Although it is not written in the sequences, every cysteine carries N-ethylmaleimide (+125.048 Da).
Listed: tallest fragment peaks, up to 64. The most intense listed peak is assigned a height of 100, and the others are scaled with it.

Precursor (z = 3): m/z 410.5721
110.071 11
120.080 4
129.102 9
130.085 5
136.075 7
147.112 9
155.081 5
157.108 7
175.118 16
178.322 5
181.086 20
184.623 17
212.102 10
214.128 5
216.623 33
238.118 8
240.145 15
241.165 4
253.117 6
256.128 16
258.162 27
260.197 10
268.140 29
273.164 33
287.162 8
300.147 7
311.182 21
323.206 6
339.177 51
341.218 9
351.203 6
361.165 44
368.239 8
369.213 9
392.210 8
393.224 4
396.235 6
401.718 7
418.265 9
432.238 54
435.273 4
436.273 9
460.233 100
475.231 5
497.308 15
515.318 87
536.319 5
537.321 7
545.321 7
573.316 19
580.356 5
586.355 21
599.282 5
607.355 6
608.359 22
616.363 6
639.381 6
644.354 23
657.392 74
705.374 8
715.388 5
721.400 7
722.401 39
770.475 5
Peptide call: RGM(ox)VIAAPGTIK
Assignment confidence: very strong, 99%
PTMs: oxidation on M3
Theoretical neutral mass: 1228.6962 Da
Share of listed intensity explained: 58%
Backbone bonds with an ion: 9 of 11
Identified fragments: y1 (147.112), y2 (260.197), y4 (418.265), y5 (515.318), y5++ (258.162), y6 (586.355), y7 (657.392), y8 (770.475), y9++ (435.273), b2 (214.128), b3 (361.165), b3++ (181.086), b4 (460.233), b5 (573.316), b5++ (287.162), b6 (644.354), b7 (715.388), y1-H2O (129.102), y1-NH3 (130.085), y5-H2O (497.308), y7-H2O (639.381), b4-CH4SO (396.235), b6-CH4SO (580.356), a4 (432.238), a5 (545.321), internal PG (155.081), internal PGT-H2O (238.118), internal PGT (256.128), internal PGTI (369.213)

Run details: Species in the dataset: Yarrowia lipolytica and Rhodotorula toruloides. Proteins were proteolysed with trypsin. How were the ions fragmented? By HCD.